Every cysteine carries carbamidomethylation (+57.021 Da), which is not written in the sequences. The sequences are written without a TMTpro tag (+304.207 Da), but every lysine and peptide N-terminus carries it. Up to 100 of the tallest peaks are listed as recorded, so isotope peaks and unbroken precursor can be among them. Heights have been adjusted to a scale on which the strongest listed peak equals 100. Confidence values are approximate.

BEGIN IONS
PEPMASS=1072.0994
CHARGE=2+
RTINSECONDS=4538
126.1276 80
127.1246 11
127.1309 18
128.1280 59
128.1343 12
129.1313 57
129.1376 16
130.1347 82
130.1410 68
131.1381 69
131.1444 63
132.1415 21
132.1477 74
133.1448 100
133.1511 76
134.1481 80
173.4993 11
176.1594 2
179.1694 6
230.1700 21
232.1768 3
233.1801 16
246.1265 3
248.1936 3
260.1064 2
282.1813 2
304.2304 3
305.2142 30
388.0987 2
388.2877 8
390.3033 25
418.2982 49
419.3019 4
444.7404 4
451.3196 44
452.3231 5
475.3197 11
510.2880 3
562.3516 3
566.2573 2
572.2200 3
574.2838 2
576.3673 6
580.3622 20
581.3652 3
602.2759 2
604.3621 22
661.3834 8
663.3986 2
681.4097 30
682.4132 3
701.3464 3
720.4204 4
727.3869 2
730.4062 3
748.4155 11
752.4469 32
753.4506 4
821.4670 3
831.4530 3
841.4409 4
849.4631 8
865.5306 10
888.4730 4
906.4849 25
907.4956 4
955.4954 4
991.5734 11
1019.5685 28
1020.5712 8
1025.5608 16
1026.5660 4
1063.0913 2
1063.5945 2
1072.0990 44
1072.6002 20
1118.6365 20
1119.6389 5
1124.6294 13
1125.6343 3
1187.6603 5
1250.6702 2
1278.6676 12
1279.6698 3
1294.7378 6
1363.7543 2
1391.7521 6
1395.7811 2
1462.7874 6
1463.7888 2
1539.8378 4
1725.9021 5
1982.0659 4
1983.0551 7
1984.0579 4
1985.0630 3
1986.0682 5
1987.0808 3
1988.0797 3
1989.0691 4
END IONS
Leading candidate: IGEGSTGIVCIATEK [0.99]
Modified residues: only the fixed ones
Elemental formula: C80[13C]14H161N19[15N]4O30S
Calculated monoisotopic mass: 2142.1852 Da
Precursor mass error: -0.4 ppm
Backbone bonds with an ion: 14 of 14
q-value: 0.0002
Organism: Rattus norvegicus
Order taken from the database: none
Peak labels: {"451.3196": "y1", "580.3622": "y2", "681.4097": "y3", "752.4469": "y4", "865.5306": "y5", "1025.5608": "y6", "1124.6294": "y7", "1294.7378": "y9", "1395.7811": "y10", "1539.8378": "y12", "1725.9021": "y14", "418.2982": "b1", "475.3197": "b2", "604.3621": "b3", "661.3834": "b4", "748.4155": "b5", "849.4631": "b6", "906.4849": "b7", "1019.5685": "b8", "1118.6365": "b9", "1278.6676": "b10", "1391.7521": "b11", "1462.7874": "b12", "562.3516": "y2-H2O", "663.3986": "y3-H2O", "730.4062": "b5-H2O", "831.4530": "b6-H2O", "888.4730": "b7-H2O", "390.3033": "a1", "576.3673": "a3", "720.4204": "a5", "821.4670": "a6", "991.5734": "a8", "1250.6702": "a10", "1363.7543": "a11", "1063.0913": "parent-H2O^2", "1072.0990": "parent^2", "260.1064": "int(VC)", "305.2142": "tag ion", "126.1276": "reporter", "127.1246": "reporter", "127.1309": "reporter", "128.1280": "reporter", "128.1343": "reporter", "129.1313": "reporter", "129.1376": "reporter", "130.1347": "reporter", "130.1410": "reporter", "131.1381": "reporter", "131.1444": "reporter", "132.1415": "reporter", "132.1477": "reporter", "133.1448": "reporter", "133.1511": "reporter", "134.1481": "reporter", "419.3019": "b1 13C", "452.3231": "y1 13C", "581.3652": "y2 13C", "682.4132": "y3 13C", "753.4506": "y4 13C", "907.4956": "b7 13C", "1020.5712": "b8 13C", "1026.5660": "y6 13C", "1063.5945": "parent-H2O^2 13C", "1072.6002": "parent^2 13C", "1119.6389": "b9 13C", "1125.6343": "y7 13C", "1279.6698": "b10 13C", "1463.7888": "b12 13C"}

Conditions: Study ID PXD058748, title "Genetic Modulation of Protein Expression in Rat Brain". The sample was sourced from Rattus norvegicus. The sample: material: whole brain. Proteolysis: trypsin. Spectra from Orbitrap Fusion, fragmentation method HCD.